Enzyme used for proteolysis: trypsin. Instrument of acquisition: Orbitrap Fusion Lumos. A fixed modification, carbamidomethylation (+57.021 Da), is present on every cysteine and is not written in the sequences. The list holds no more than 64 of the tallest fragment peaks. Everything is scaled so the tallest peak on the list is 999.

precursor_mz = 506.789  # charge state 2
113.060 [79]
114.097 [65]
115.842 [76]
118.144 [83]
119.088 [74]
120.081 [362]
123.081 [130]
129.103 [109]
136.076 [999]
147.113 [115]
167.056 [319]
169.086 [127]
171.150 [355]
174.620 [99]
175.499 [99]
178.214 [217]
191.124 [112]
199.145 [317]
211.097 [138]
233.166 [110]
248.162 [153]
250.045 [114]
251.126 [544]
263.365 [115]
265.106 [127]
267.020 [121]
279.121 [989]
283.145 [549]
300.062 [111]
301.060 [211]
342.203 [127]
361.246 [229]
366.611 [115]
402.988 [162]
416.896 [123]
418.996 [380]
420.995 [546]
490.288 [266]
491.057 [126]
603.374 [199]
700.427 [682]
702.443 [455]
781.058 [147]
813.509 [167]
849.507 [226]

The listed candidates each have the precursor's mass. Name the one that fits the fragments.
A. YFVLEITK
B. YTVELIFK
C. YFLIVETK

Choice A, YFVLEITK.

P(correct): 99%
Peaks accounted for: 136.076: Imm-Y | 283.145: a2 | 702.443: y6 | 120.081: Imm-F | 490.288: y4 | 361.246: y3 | 849.507: y7 | 603.374: y5 | 248.162: y2 | 342.203: internal-VLE | 147.113: y1 | 129.103: y1-H2O